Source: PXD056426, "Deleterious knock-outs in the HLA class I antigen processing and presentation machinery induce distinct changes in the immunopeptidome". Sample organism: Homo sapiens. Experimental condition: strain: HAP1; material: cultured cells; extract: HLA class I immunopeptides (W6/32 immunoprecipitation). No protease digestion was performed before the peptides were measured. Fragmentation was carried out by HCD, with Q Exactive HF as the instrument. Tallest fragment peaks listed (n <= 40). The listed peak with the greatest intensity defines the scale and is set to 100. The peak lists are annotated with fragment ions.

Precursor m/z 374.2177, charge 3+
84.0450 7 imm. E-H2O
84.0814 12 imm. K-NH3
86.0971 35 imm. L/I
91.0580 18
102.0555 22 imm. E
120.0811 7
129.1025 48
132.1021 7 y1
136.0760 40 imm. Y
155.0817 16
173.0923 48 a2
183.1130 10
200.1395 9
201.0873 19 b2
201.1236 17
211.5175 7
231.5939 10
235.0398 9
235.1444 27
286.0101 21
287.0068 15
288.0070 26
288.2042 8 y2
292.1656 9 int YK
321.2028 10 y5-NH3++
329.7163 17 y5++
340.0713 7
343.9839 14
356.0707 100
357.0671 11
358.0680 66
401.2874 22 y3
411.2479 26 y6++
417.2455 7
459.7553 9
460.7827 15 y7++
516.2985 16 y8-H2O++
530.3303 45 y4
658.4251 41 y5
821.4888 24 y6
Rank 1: AEVYKELRL (confidence 99%)
Calculated mass: 1119.6288 Da
Precursor mass error: +2.2 ppm
Share of listed intensity explained: 48%
Backbone bonds with an ion: 7 of 8
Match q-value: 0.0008
Protein: Fatty acid synthase (FASN, P49327)
Organism: Homo sapiens
Stretches of unproven order: A1-E2